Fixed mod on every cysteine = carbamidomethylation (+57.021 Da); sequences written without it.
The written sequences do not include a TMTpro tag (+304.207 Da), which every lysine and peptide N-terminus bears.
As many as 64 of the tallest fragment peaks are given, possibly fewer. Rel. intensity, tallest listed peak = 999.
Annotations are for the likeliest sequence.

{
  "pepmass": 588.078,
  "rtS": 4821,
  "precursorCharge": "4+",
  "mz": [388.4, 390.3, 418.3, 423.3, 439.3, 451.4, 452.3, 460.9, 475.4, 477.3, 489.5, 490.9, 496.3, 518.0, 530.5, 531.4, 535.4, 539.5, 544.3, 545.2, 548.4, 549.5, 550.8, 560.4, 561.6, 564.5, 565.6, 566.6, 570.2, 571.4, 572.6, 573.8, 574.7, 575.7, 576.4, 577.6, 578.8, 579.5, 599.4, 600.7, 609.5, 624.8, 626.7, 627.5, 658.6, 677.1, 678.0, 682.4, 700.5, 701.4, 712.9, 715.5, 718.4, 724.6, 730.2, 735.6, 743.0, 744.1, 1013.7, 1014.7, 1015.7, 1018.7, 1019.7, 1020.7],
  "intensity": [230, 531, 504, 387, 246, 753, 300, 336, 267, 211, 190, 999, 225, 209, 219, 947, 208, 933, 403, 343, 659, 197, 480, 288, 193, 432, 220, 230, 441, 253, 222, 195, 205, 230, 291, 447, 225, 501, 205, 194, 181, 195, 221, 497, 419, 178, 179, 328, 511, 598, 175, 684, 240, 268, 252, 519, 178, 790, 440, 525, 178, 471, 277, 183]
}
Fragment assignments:
451.4,y1
564.5,y2
599.4,b2
658.6,y8^2
700.5,b3
701.4,y3
715.5,y9^2
744.1,y10^2
Interpretation: FFTYGNFPLEQHLK (very high, 99%)
Formula: C101[13C]14H167N21[15N]4O27; Calculated mass: 2348.2814 Da; Cleavages seen: 8 of 13; Organism: Homo sapiens

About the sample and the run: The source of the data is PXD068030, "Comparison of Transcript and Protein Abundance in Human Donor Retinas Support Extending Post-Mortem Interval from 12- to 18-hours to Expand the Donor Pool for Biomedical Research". Species: Homo sapiens. Conditions of this sample: material: retina (macular punch inferior to fovea); mixed in multiplex: post-mortem interval 12 h and 18 h, 7 donors; fraction: high pH fraction 40% acetonitrile. Enzymatic digestion was performed using trypsin. The mass spectrometer used was Orbitrap Eclipse, with CID as the fragmentation method. Expect fragment mass errors of up to 0.5 m/z.